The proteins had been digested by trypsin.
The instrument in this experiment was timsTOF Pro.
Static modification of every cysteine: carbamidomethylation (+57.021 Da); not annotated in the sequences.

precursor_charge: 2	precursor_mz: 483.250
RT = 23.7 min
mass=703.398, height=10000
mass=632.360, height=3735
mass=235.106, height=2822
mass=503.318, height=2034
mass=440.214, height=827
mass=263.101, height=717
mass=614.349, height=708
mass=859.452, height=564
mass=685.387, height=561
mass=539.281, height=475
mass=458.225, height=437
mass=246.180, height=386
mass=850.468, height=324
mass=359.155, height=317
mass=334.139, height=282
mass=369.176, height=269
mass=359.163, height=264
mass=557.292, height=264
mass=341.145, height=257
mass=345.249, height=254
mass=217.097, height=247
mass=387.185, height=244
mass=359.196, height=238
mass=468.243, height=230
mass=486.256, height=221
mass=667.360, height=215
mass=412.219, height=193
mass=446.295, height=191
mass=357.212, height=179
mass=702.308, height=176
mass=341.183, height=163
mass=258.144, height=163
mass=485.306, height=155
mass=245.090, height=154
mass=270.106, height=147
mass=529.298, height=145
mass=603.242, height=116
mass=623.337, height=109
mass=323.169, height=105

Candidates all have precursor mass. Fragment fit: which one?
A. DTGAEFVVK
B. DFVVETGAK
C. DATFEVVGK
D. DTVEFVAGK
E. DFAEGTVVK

Choose E, DFAEGTVVK. Matches (b and y ions) = 3 for A, 3 for B, 1 for C, 1 for D and 9 for E.

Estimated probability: 0.99
Peak assignments: 235.106 a2 | 245.090 b2-H2O | 246.180 y2 | 258.144 GTV internal | 263.101 b2 | 334.139 b3 | 345.249 y3 | 357.212 GTVV internal | 359.155 AEGT internal | 387.185 EGTV internal | 446.295 y4 | 485.306 y5-H2O | 503.318 y5 | 603.242 b6-H2O | 614.349 y6-H2O | 632.360 y6 | 685.387 y7-H2O | 702.308 b7-H2O | 703.398 y7 | 850.468 y8